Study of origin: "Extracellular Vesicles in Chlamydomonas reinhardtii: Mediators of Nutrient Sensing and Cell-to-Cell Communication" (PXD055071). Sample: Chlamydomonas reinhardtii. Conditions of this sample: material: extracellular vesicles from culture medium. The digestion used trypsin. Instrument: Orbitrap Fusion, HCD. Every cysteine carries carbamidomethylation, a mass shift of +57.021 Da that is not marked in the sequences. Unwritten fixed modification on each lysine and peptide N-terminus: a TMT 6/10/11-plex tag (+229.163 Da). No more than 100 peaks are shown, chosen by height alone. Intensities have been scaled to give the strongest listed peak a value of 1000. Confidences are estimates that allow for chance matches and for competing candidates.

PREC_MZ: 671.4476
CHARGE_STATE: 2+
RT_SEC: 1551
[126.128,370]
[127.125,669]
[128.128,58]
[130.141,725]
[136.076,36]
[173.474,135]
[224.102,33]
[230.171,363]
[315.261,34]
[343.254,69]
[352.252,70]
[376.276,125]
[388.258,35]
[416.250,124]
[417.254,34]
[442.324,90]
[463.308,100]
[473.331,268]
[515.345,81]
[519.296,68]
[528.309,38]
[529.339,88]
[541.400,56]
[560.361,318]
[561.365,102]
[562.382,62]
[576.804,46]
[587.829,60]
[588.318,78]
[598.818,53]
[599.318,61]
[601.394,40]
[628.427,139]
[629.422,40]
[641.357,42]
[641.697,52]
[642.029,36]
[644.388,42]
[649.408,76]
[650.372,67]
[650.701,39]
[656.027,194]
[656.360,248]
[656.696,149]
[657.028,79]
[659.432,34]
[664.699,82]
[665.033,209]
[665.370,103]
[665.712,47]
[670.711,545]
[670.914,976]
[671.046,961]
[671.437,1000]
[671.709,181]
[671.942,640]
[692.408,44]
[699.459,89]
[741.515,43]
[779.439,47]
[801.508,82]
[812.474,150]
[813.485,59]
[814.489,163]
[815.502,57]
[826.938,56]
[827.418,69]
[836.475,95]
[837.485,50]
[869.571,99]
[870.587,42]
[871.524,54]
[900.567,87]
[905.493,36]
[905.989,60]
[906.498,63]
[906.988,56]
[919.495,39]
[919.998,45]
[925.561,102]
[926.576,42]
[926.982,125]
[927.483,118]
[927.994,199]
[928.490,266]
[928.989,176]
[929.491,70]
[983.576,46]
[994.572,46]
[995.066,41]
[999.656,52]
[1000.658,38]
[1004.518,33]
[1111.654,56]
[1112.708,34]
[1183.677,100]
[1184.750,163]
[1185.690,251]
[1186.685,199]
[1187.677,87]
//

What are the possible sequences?
LVVSLQPK (prob. 0.99)

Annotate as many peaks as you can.
126.128 is tag reporter, 127.125 is tag reporter, 128.128 is tag reporter, 130.141 is tag reporter, 230.171 is cleaved tag, 315.261 is a1+, 343.254 is b1+, 376.276 is y1+, 442.324 is b2+, 473.331 is y2+, 541.400 is b3+, 601.394 is y3+, 628.427 is b4+, 741.515 is b5+, 801.508 is y5+, 869.571 is b6+, 900.567 is y6+, 999.656 is y7+, 1000.658 is y7+ isotope

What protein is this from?
Peroxisomal biogenesis factor 11 (CHLRE_12g540500v5, A0A2K3D6X8), residues 35 to 42.

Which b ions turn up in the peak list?
b1, b2, b3, b4, b5 and b6.

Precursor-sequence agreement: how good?
m/z calculated: 671.4471. Resulting error: +0.7 ppm.

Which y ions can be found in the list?
y1, y2, y3, y5, y6 and y7.